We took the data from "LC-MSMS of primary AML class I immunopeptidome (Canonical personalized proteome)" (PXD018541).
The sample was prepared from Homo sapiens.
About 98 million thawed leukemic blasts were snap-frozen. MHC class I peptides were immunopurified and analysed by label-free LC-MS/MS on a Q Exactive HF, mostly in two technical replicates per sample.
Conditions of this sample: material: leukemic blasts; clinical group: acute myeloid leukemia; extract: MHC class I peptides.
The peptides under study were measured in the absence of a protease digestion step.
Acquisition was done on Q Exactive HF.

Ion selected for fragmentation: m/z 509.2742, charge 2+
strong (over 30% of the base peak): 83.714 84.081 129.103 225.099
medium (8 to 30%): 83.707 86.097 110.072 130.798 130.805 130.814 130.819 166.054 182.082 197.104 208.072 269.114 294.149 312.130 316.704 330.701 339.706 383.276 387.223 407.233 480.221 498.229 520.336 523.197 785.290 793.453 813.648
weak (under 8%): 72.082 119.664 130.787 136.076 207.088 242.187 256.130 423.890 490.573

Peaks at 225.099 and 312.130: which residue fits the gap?
Gap of 87.031 observed, consistent with residue mass 87.032 for serine (S).

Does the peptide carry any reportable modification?
Yes. Modification list: oxidation on M9.

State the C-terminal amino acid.
That is methionine (M).

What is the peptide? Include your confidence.
SHSSVILKM(+15.99), probability 99%

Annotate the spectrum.
166.054 [y1]; 294.149 [y2]; 407.233 [y3]; 793.453 [y7]; 225.099 [b2]; 312.130 [b3]; 498.229 [b5]; 207.088 [b2-H2O]; 480.221 [b5-H2O]; 197.104 [a2]; 387.223 [SSVI internal]; 72.082 [immonium V]; 84.081 [immonium K-NH3]; 86.097 [immonium L/I]; 110.072 [immonium H]